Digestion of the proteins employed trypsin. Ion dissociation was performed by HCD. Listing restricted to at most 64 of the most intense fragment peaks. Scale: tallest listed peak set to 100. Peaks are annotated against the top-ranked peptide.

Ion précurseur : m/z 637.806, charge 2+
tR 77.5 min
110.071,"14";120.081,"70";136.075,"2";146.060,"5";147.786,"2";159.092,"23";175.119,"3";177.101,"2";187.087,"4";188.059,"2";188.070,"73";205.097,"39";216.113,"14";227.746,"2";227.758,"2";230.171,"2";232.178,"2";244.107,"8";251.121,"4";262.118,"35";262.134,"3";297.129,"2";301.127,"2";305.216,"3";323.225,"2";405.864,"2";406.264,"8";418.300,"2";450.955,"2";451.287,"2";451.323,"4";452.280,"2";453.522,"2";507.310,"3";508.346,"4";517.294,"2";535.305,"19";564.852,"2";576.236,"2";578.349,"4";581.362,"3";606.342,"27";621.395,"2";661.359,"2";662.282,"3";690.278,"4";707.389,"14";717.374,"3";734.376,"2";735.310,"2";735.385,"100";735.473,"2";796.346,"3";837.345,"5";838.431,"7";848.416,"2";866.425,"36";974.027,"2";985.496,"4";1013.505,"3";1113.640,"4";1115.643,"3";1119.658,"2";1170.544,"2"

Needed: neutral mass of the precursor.
Multiplying (m/z − 1.00728) by 2 gives a neutral mass of 1273.597 Da.

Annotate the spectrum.
735.385 = b4 | 120.081 = F immonium | 205.097 = y1 | 866.425 = b5 | 262.118 = y2 | 606.342 = b3 | 159.092 = W immonium | 535.305 = b2 | 707.389 = a4 | 244.107 = y2-18 | 406.264 = b1 | 838.431 = a5 | 578.349 = a3 | 187.087 = y1-18 | 717.374 = b4-18 | 305.216 = whole tag | 507.310 = a2 | 848.416 = b5-18 | 517.294 = b2-18

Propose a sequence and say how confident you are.
[TMTpro]-TEAEMFGW (confidence 99%)

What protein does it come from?
Inactive C-alpha-formylglycine-generating enzyme 2 (SUMF2, Q8NBJ7), residues 85 to 92.